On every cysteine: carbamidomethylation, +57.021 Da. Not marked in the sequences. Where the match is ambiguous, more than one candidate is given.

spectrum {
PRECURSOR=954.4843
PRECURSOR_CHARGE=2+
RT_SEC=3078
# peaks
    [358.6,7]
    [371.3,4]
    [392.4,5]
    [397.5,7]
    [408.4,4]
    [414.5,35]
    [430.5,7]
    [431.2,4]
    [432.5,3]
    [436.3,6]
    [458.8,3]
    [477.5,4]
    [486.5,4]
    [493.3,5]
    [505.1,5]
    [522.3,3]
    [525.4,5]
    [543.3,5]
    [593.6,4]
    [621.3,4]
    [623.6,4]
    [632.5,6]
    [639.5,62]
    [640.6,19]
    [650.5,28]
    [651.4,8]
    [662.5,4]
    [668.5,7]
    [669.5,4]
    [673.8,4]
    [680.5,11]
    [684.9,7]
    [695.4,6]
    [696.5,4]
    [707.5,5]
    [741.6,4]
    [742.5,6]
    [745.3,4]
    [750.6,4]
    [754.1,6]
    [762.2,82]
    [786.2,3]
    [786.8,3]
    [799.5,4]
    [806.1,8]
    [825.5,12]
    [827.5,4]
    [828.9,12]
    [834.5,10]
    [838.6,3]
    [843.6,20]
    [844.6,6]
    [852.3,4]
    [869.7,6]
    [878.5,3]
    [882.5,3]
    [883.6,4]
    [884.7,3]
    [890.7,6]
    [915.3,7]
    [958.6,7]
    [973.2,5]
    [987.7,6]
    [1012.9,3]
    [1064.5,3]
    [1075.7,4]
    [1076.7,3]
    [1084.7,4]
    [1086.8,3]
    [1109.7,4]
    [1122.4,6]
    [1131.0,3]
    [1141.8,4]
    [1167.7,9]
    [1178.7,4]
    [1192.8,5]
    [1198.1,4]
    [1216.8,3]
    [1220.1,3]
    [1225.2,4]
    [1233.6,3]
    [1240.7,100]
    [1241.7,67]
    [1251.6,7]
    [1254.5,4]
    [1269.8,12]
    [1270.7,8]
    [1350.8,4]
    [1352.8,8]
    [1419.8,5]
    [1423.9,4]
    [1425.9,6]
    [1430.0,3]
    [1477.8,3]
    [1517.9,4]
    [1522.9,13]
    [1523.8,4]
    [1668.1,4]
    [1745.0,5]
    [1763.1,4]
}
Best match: GLAGSPGQPGQDGFPGAPGLK, probability 50%; or GIAGSPGQPGQDGFPGAPGLK, probability 50%
Peak annotations, assuming the first: 414.5 (y4), 639.5 (y7), 843.6 (y9), 958.6 (y10), 1240.7 (y13), 1425.9 (y15), 1522.9 (y16), 762.2 (y16²⁺), 668.5 (b8), 1269.8 (b14), 1423.9 (b16), 397.5 (y4-NH3), 525.4 (y6-NH3), 1350.8 (y14-H2O), 522.3 (b7-H2O), 650.5 (b8-H2O), 1477.8 (b17-NH3), 1745.0 (b20-NH3), 640.6 (y7 M+1), 844.6 (y9 M+1), 1241.7 (y13 M+1), 1270.7 (b14 M+1), 1523.8 (y16 M+1)

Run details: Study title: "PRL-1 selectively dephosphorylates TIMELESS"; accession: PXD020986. Sample source (organism): Drosophila melanogaster. Sample details: strain: S2; material: cells, immunoprecipitated gel band. Protein cleavage by trypsin. Acquisition details: instrument LTQ Orbitrap Elite, fragmentation CID. Fragment masses are of low resolution, good to about 0.5 m/z.